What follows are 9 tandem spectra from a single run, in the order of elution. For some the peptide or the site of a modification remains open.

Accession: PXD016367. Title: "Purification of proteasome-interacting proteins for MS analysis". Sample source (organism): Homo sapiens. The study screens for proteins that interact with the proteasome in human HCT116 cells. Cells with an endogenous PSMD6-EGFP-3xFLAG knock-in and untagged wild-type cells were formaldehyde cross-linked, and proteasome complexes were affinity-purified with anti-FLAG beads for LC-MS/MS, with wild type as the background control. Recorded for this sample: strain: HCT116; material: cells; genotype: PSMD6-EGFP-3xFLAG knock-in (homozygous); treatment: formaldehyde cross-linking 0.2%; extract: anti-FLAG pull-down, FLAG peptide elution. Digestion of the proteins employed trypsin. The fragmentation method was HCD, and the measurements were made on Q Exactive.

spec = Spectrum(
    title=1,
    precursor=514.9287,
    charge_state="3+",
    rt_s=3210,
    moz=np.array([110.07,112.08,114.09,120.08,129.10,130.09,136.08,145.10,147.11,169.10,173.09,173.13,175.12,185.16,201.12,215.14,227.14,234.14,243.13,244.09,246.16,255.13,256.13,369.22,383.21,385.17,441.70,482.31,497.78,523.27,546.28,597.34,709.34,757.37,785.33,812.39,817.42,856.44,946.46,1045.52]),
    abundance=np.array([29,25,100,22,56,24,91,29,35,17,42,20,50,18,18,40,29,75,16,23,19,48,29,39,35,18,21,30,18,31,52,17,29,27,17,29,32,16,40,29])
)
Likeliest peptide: (+42.01)-VNEIVETNRPDSK (85%)
PTMs: acetylation on the N-terminus
Error: -2.8 ppm
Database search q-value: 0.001
Peaks accounted for: {"y1": 147.11, "y2": 234.14, "y7": 817.42, "y8": 946.46, "y9": 1045.52, "y9²⁺": 523.27, "b2": 256.13, "b3": 385.17, "b5": 597.34, "y1-H2O": 129.10, "y1-NH3": 130.09, "b6-NH3": 709.34, "a1": 114.09}

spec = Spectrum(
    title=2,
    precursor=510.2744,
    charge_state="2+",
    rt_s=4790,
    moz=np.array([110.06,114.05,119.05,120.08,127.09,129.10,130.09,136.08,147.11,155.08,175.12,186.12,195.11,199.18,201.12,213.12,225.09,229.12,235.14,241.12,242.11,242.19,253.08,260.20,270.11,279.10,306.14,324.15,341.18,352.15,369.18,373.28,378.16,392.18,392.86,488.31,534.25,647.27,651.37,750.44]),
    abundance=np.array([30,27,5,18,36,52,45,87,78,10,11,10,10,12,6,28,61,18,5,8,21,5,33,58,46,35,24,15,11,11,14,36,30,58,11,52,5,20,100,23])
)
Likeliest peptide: (+26.02)-QDVYDLLK (90%)
PTMs: an acetaldehyde adduct on the N-terminus
Error: +0.7 ppm
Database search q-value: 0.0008
Peaks accounted for: {"y1": 147.11, "y2": 260.20, "y3": 373.28, "y4": 488.31, "y5": 651.37, "y6": 750.44, "b1": 155.08, "b2": 270.11, "b3": 369.18, "b5": 647.27, "y1-H2O": 129.10, "y1-NH3": 130.09, "y2-H2O": 242.19, "b2-NH3": 253.08, "b3-NH3": 352.15, "a1": 127.09, "a2": 242.11, "a3": 341.18, "int. DL-CO": 201.12, "int. DL": 229.12, "int. YD": 279.10, "int. DVY": 378.16, "int. YDL": 392.18, "Imm-Y": 136.08}

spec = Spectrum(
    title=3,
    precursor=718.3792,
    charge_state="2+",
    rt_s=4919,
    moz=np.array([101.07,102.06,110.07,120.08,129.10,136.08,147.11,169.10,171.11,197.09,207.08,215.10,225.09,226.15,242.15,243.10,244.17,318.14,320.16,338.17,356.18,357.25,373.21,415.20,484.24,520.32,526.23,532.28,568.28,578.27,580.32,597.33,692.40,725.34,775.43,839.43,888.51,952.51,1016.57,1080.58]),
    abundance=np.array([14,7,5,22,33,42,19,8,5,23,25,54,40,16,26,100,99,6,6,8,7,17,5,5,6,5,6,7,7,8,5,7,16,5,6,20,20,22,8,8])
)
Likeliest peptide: (+42.01)-EALQLM(+15.99)ATYLPK (80%)
Peaks accounted for: {"y1": 147.11, "y2": 244.17, "y3": 357.25, "y6": 692.40, "y7": 839.43, "y8": 952.51, "y9": 1080.58, "b2": 243.10, "b3": 356.18, "b4": 484.24, "b5": 597.33, "y1-H2O": 129.10, "y2-H2O": 226.15, "y7-CH4SO": 775.43, "y8-CH4SO": 888.51, "b2-H2O": 225.09, "b3-H2O": 338.17, "a2": 215.10, "int. LQ": 242.15, "Imm-Q": 101.07, "Imm-E": 102.06, "Imm-Y": 136.08}

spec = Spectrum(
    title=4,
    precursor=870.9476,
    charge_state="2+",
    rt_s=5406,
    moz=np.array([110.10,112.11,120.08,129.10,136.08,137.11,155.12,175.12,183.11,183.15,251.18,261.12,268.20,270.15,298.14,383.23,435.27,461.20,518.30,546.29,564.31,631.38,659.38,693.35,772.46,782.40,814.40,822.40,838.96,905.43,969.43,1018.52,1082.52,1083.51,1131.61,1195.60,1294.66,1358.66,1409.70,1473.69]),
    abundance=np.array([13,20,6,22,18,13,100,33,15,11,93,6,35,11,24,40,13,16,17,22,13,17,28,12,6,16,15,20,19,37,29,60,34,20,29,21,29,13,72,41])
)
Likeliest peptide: (+26.02)-IKDYLLM(+15.99)EEEFIR (80%)
Peaks accounted for: {"y1": 175.12, "y3": 435.27, "y4": 564.31, "y5": 693.35, "y6": 822.40, "y7": 969.43, "y8": 1082.52, "y9": 1195.60, "y10": 1358.66, "y11": 1473.69, "b2": 268.20, "b3": 383.23, "b4": 546.29, "b5": 659.38, "b6": 772.46, "y7-CH4SO": 905.43, "y8-CH4SO": 1018.52, "y9-CH4SO": 1131.61, "y10-CH4SO": 1294.66, "y11-CH4SO": 1409.70, "b2-NH3": 251.18, "a1": 112.11, "a4": 518.30, "a5": 631.38, "Imm-F": 120.08, "Imm-Y": 136.08}

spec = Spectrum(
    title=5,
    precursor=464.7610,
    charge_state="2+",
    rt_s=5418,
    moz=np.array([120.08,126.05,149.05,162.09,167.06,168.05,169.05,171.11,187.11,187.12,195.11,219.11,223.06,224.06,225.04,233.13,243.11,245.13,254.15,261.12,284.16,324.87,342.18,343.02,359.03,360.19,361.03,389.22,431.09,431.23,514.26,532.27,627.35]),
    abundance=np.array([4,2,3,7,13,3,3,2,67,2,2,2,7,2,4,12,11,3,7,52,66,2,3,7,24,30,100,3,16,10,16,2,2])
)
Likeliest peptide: (+42.01)-FAVATLPPA (85%)
PTMs: acetylation on the N-terminus
Error: +0.9 ppm
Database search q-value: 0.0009
Peaks accounted for: {"y2": 187.11, "y3": 284.16, "b2": 261.12, "b3": 360.19, "b4": 431.23, "b5": 532.27, "b2-H2O": 243.11, "b3-H2O": 342.18, "b5-H2O": 514.26, "b6-H2O": 627.35, "a1": 162.09, "a2": 233.13, "int. AV": 171.11, "int. PP": 195.11, "Imm-F": 120.08}

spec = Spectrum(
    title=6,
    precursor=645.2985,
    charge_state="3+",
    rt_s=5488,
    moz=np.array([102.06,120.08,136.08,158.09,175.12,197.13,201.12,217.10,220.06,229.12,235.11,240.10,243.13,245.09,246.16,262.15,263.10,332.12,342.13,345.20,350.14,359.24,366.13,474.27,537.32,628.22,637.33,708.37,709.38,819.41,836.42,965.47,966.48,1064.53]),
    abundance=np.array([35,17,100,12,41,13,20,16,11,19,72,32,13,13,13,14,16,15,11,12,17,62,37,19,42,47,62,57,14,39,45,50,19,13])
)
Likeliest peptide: (+42.01)-GYSYDLEVEQAYDLAR (85%)
PTMs: acetylation on the N-terminus
Error: -0.2 ppm
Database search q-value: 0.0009
Peaks accounted for: {"y1": 175.12, "y2": 246.16, "y3": 359.24, "y4": 474.27, "y5": 637.33, "y6": 708.37, "y7": 836.42, "y8": 965.47, "y9": 1064.53, "b2": 263.10, "b3": 350.14, "b5": 628.22, "y1-NH3": 158.09, "y7-NH3": 819.41, "b2-H2O": 245.09, "b3-H2O": 332.12, "a2": 235.11, "int. DL-CO": 201.12, "int. DL": 229.12, "int. LE": 243.13, "int. SYD": 366.13, "Imm-E": 102.06, "Imm-Y": 136.08}

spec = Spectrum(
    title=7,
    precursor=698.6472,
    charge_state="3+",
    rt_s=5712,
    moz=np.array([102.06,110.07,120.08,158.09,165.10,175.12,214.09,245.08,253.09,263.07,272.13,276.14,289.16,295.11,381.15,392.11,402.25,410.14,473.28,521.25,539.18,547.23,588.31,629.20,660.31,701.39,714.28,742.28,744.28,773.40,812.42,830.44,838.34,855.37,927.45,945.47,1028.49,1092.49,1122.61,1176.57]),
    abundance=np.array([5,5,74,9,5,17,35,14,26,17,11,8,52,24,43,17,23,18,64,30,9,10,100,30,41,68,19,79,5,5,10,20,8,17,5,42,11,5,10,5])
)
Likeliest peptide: DHQPC(+47.98)IIFM(+15.99)DEIDAIGGR (90%)
PTMs: trioxidation on C5 and oxidation on M9
Error: +0.2 ppm
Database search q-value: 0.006
Peaks accounted for: {"y1": 175.12, "y3": 289.16, "y4": 402.25, "y5": 473.28, "y6": 588.31, "y7": 701.39, "y8": 830.44, "y9": 945.47, "y10": 1092.49, "y17³⁺": 660.31, "b2": 253.09, "b3": 381.15, "b5": 629.20, "b6": 742.28, "b7": 855.37, "y1-NH3": 158.09, "y3-NH3": 272.13, "y8-H2O": 812.42, "y9-H2O": 927.45, "y10-CH4SO": 1028.49, "b7-NH3": 838.34, "int. DE": 245.08, "int. M(+15.99)D": 263.07, "int. FM(+15.99)": 295.11, "int. M(+15.99)DE": 392.11, "int. FM(+15.99)D": 410.14, "int. FM(+15.99)DE": 539.18, "Imm-E": 102.06, "Imm-H": 110.07, "Imm-F": 120.08}

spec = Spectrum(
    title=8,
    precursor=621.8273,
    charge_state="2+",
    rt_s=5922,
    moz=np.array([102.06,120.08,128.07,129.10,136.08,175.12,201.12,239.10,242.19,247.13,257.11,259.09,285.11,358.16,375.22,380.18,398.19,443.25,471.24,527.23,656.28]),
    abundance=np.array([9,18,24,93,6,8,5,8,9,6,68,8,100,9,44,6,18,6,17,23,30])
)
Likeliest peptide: (+26.02)-EELEEVIKDI (90%)
PTMs: an acetaldehyde adduct on the N-terminus
Error: +0.8 ppm
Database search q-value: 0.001
Peaks accounted for: {"y2": 247.13, "y3": 375.22, "b2": 285.11, "b3": 398.19, "b4": 527.23, "b5": 656.28, "b3-H2O": 380.18, "a1": 128.07, "a2": 257.11, "int. IK": 242.19, "int. EE": 259.09, "int. EEV": 358.16, "int. LEEV": 471.24, "Imm-E": 102.06}

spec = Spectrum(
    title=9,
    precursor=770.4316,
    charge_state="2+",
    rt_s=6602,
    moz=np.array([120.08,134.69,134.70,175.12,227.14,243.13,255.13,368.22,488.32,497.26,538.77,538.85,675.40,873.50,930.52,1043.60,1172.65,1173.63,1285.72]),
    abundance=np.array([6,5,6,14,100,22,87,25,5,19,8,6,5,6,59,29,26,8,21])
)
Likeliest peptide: (+26.02)-DILEIGAQWSILR (85%)
PTMs: an acetaldehyde adduct on the N-terminus
Error: +1.9 ppm
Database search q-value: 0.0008
Peaks accounted for: {"y1": 175.12, "y4": 488.32, "y7": 873.50, "y8": 930.52, "y9": 1043.60, "y10": 1172.65, "y11": 1285.72, "b2": 255.13, "b3": 368.22, "b4": 497.26, "a2": 227.14, "int. LE": 243.13}